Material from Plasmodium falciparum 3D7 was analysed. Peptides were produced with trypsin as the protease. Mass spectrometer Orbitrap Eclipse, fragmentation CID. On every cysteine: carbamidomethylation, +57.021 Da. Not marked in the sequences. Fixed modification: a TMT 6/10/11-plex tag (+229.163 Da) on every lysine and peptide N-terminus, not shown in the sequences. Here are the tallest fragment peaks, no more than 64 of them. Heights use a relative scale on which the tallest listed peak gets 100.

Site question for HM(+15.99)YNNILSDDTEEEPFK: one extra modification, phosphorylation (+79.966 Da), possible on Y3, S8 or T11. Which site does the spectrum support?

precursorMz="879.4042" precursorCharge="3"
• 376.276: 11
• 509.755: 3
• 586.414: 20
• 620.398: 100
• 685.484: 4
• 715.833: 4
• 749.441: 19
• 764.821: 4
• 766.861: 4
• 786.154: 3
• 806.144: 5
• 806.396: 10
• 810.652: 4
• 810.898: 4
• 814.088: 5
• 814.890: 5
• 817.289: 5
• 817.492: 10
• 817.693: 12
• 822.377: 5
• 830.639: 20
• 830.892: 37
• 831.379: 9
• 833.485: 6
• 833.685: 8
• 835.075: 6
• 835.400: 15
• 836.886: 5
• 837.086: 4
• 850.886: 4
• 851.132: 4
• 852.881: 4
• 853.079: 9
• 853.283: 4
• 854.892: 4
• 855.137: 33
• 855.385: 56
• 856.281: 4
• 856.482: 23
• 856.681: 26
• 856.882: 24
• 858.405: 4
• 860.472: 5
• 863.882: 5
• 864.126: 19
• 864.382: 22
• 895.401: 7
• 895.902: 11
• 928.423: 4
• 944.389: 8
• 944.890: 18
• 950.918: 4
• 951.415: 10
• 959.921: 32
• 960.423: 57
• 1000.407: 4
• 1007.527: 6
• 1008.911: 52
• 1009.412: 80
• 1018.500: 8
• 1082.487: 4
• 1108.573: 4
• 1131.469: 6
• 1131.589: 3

On the basis of b10²⁺ at 764.821 and y7 at 1108.573, the site that fits is S8, not T11. The signal assigned to b6²⁺ at 509.755, b6 at 1018.500 and b7 at 1131.589 is compatible with S8 and not with Y3. With the modification at S8, the peptide reads HM(+15.99)YNNILS(+79.97)DDTEEEPFK.

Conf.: very strong, 99%
Peak labels:
- y1, 376.276
- y3, 620.398
- y4, 749.441
- y6, 1007.527
- y7, 1108.573
- b6, 1018.500
- b6²⁺, 509.755
- b7, 1131.589
- b10²⁺, 764.821
- b13²⁺, 944.389
- b14²⁺, 1008.911
- y5-H2O, 860.472
- b10-H3PO4²⁺, 715.833
- b13-H3PO4²⁺, 895.401
- b14-H3PO4²⁺, 959.921
- b13-H3PO4²⁺ 13C, 895.902
- b13²⁺ 13C, 944.890
- b14-H3PO4²⁺ 13C, 960.423
- b14²⁺ 13C, 1009.412